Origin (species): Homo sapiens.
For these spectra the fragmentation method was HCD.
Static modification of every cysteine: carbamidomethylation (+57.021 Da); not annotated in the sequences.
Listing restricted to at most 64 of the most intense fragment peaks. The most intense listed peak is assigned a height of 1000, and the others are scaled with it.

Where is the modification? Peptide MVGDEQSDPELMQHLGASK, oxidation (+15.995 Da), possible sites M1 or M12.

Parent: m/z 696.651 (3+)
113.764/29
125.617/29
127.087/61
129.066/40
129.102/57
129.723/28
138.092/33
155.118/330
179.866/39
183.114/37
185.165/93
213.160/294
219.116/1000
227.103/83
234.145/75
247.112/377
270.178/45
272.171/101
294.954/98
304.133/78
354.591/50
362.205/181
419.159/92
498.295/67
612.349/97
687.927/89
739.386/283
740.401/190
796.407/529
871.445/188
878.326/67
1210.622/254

The site is M1, that is, M(ox)VGDEQSDPELMQHLGASK. The evidence from b2 at 247.112, y8 at 871.445 and y11 at 1210.622 fits M1 and not M12.

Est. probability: 99%
What each peak is: 129.066 int GA, 129.102 y1-H2O, 183.114 b2-CH4SO, 219.116 a2, 227.103 int PE, 234.145 y2, 247.112 b2, 304.133 b3, 362.205 y4, 419.159 b4, 612.349 y6, 740.401 y7, 871.445 y8, 878.326 b8, 1210.622 y11